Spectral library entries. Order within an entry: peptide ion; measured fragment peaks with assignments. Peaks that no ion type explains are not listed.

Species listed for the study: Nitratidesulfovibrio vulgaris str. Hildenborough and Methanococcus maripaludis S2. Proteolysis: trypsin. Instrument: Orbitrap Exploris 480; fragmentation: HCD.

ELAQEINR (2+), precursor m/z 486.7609
101.071|65 "immonium Q"
102.055|74 "a1"
157.135|38 "LA-CO internal"
175.120|210 "y1"
185.130|39 "LA internal"
200.104|208 "AQ internal"
215.140|672 "a2"
225.124|94 "b2-H2O"
228.135|137 "IN internal"
243.135|166 "b2"
258.111|33 "QE internal"
272.137|63 "y2-NH3"
289.163|202 "y2"
296.161|75 "b3-H2O"
313.189|65 "LAQ internal"
314.176|29 "b3"
321.173|158 "y5-H2O++"
329.147|58 "AQE internal"
330.180|46 "y5++"
357.185|68 "y6-NH3++"
385.222|28 "y3-NH3"
402.247|296 "y3"
424.221|38 "b4-H2O"
513.282|42 "y4-H2O"
531.290|637 "y4"
553.265|35 "b5-H2O"
641.337|40 "y5-H2O"
642.324|334 "y5-NH3"
659.349|500 "y5"
713.361|119 "y6-NH3"
730.387|999 "y6"
Confidence: confident

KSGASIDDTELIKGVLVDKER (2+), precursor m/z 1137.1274
175.119|197 "y1"
304.162|41 "y2"
344.193|40 "b4"
413.214|21 "b5-H2O"
431.229|44 "b5"
432.258|482 "y3"
516.315|34 "a6"
526.302|38 "b6-H2O"
530.260|13 "y4-NH3"
544.310|124 "b6"
547.284|131 "y4"
641.322|22 "b7-H2O"
646.356|77 "y5"
659.337|344 "b7"
750.445|18 "y13++"
756.353|23 "b8-H2O"
759.438|170 "y6"
774.364|363 "b8"
807.966|30 "y14++"
857.413|17 "b9-H2O"
875.416|56 "b9"
915.529|388 "y8"
922.009|16 "y16++"
965.532|51 "y17++"
966.029|77 "y17++ isotope"
986.451|21 "b10-H2O"
1001.054|30 "y18++"
1004.456|115 "b10"
1029.561|174 "y19++"
1043.623|337 "y9"
1064.060|20 "y20-H2O++"
1064.568|35 "y20-NH3++"
1073.083|229 "y20++"
1117.539|129 "b11"
1128.126|581 "precursor-H2O++"
1128.618|999 "precursor-NH3++"
1156.709|159 "y10"
1202.624|15 "a12"
1212.619|21 "b12-H2O"
1213.605|13 "b12-NH3"
1230.623|224 "b12"
1269.791|144 "y11"
1358.713|128 "b13"
1398.829|60 "y12"
1415.733|21 "b14"
1499.880|229 "y13"
1514.817|69 "b15"
1614.911|142 "y14"
1627.886|22 "b16"
1726.980|27 "b17"
1729.949|90 "y15"
1842.000|80 "b18"
1930.058|15 "y17"
Confidence: confident

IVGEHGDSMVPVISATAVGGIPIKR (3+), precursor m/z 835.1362
110.072|314 "immonium H"
175.120|467 "y1"
185.165|85 "a2"
303.215|358 "y2"
310.214|141 "PVI internal"
513.242|104 "b10++"
513.352|259 "y4"
536.283|85 "b5"
561.768|201 "b11++"
562.267|211 "b11++ isotope"
611.303|89 "b12++"
667.839|101 "b13++"
668.347|133 "b13++ isotope"
683.460|202 "y6"
702.357|113 "b14-H2O++"
740.481|949 "y7"
829.466|121 "precursor-NH3+++"
908.405|96 "b9-H2O"
910.586|338 "y9"
926.416|227 "b9"
997.477|89 "a10"
1011.642|351 "y10"
1025.477|999 "b10"
1169.708|269 "y12"
1221.598|305 "b12"
1282.784|105 "y13"
1283.796|115 "y13 isotope"
Confidence: confident

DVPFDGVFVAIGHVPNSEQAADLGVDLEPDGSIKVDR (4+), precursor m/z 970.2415
110.072|99 "immonium H"
120.081|81 "immonium F"
175.120|140 "y1"
187.109|797 "a2"
215.104|173 "b2"
217.135|243 "PF-CO internal"
229.121|53 "DL internal"
245.130|138 "PF internal"
272.128|54 "DGV internal"
360.157|306 "PFD internal"
387.729|124 "y7++"
389.220|61 "y3"
417.176|117 "PFDG internal"
493.770|496 "y9++"
516.248|210 "PFDGV internal"
549.286|65 "y10-H2O++"
558.298|50 "y10++"
614.834|101 "y11++"
663.320|127 "PFDGVF internal"
672.345|89 "y12++"
741.375|64 "y14-H2O++"
750.391|100 "y14++"
774.450|177 "y7"
806.930|99 "y15++"
809.074|134 "y23+++"
864.460|52 "y16++"
889.465|58 "y8"
899.962|72 "y17++"
926.470|46 "y18-H2O++"
935.487|64 "y18++"
968.503|104 "y9-H2O"
986.531|999 "y9"
999.509|59 "y19++"
1097.568|49 "y10-H2O"
1115.573|229 "y10"
1140.595|226 "y33+++"
1189.619|80 "y34+++"
1218.598|128 "b24++"
1221.967|161 "y35+++"
1228.654|127 "y11"
1262.654|56 "y24++"
1343.687|204 "y12"
1499.775|117 "y14"
Confidence: confident

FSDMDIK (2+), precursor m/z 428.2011
104.053|37 "immonium M"
120.081|999 "immonium F"
129.102|97 "y1-H2O"
130.087|41 "y1-NH3"
147.113|118 "y1"
203.067|22 "SD internal"
207.113|152 "a2"
217.097|10 "b2-H2O"
219.080|15 "DM-CO internal"
235.108|49 "b2"
242.187|18 "y2-H2O"
247.075|41 "DM internal"
260.197|210 "y2"
332.123|18 "b3-H2O"
334.107|16 "SDM internal"
350.135|32 "b3"
362.102|103 "DMD internal"
375.225|50 "y3"
449.135|176 "SDMD internal"
506.266|101 "y4"
596.203|12 "b5"
621.292|195 "y5"
690.314|30 "y6-H2O"
708.324|493 "y6"
Confidence: confident